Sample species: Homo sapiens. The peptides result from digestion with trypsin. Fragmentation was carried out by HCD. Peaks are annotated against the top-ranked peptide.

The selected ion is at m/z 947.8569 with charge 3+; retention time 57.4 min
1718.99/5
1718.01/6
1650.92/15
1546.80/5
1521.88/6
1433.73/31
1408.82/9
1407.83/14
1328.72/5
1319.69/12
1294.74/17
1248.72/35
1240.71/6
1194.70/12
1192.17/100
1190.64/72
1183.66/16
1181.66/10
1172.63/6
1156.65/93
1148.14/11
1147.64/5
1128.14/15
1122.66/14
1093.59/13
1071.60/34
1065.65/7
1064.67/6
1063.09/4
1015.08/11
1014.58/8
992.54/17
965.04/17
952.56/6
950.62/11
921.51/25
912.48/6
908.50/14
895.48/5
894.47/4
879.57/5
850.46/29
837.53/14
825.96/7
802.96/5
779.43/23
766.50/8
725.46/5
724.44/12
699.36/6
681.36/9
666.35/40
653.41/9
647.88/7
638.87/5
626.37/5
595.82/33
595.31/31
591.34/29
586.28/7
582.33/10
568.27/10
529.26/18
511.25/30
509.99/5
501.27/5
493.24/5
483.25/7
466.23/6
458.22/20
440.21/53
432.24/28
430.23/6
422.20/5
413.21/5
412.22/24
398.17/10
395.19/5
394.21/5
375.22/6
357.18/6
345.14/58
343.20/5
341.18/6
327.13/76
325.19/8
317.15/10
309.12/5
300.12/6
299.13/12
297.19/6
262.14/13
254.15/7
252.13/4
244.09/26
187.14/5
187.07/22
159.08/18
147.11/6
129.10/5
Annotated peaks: 147.11 y1; 262.14 y2; 375.22 y3; 432.24 y4; 595.31 y5; 666.35 y6; 779.43 y7; 850.46 y8; 921.51 y9; 992.54 y10; 1093.59 y11; 1190.64 y12; 595.82 y12 2+; 1319.69 y13; 1433.73 y14; 1546.80 y15; 908.50 y17 2+; 965.04 y18 2+; 1014.58 y19 2+; 1071.60 y20 2+; 1128.14 y21 2+; 1156.65 y22 2+; 1192.17 y23 2+; 1248.72 y24 2+; 187.07 b2; 244.09 b3; 345.14 b4; 458.22 b5; 529.26 b6; 586.28 b7; 699.36 b8; 912.48 b10; 1181.66 b12; 591.34 b12 2+; 1294.74 b13; 647.88 b13 2+; 1407.83 b14; 1521.88 b15; 1650.92 b16; 825.96 b16 2+; 129.10 y1-H2O; 1172.63 y12-H2O; 1063.09 y20-NH3 2+; 1147.64 y22-H2O 2+; 1148.14 y22-NH3 2+; 1183.66 y23-NH3 2+; 327.13 b4-H2O; 440.21 b5-H2O; 511.25 b6-H2O; 568.27 b7-H2O; 681.36 b8-H2O; 894.47 b10-H2O; 582.33 b12-H2O 2+; 638.87 b13-H2O 2+; 159.08 a2; 317.15 a4; 430.23 a5; 501.27 a6; 341.18 PTAA internal; 343.20 AGTI internal; 357.18 INE internal; 412.22 PTAAA internal; 1015.08 y19 2+ iso1
Assignment: DAGTIAGLNVLRIINEPTAAAIAYGLDK as its M+1 isotope - 90%
Formula: C126H210N34O40; Intensity explained: 83%; Cleavages seen: 26 of 27; Protein match: Heat shock cognate 71 kDa protein (HSPA8, P11142); Organism: Homo sapiens